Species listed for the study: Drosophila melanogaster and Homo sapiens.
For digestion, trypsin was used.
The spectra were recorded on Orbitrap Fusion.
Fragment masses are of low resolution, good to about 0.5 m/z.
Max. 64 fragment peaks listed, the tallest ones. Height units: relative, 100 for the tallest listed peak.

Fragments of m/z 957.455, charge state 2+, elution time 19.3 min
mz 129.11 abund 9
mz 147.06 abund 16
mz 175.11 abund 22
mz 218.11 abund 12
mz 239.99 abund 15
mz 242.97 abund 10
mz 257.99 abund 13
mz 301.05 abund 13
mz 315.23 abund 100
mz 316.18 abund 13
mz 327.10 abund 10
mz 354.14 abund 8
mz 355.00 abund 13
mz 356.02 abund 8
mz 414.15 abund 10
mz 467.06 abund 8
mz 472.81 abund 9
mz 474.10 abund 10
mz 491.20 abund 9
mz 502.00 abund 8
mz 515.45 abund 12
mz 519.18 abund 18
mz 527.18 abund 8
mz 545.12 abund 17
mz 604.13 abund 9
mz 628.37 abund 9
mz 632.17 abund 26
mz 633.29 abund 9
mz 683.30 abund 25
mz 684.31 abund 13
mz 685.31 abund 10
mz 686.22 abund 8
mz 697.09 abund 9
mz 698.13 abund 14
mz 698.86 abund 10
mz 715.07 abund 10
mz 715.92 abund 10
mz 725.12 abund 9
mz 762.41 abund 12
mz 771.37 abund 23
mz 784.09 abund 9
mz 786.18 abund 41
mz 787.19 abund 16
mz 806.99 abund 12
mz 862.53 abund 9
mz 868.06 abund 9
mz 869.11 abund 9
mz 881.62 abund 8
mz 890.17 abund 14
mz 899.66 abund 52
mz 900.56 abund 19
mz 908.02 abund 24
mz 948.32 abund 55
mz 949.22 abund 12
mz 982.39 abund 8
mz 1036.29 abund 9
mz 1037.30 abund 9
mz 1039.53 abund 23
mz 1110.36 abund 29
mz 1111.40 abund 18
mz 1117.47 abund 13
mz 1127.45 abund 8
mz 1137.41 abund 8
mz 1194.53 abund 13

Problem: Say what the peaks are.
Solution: 147.06 is y(1) +K, 218.11 is y(2) +A, 315.23 is y(3) +P, 683.30 is y(7), 982.39 is y(10) +NAN, 1039.53 is y(11) +G, 545.12 is b(4), 632.17 is b(5) +S, 1117.47 is b(11), 129.11 is y(1)-H2O, 527.18 is b(4)-H2O, 786.18 is b(7)-H2O, 604.13 is a(5), 414.15 is y(4) or b(3)-NH3, 948.32 is precursor-H2O 2+, 633.29 is b(5) M+1, 684.31 is y(7) M+1

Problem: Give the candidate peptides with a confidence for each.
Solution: [Acetyl]-MEQNSTAAGNANPATVPAK
Match confidence: 99%

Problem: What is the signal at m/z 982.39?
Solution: The ion observed at m/z 982.39 is y(10). It represents the last 10 residues (NANPATVPAK), charge 1+.

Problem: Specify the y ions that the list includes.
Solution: y1, y2, y3, y7, y10 and y11.

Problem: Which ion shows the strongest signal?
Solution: m/z 315.23 = y(3); the last 3 residues (PAK), charge 1+.

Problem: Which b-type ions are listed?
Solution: b4, b5 and b11.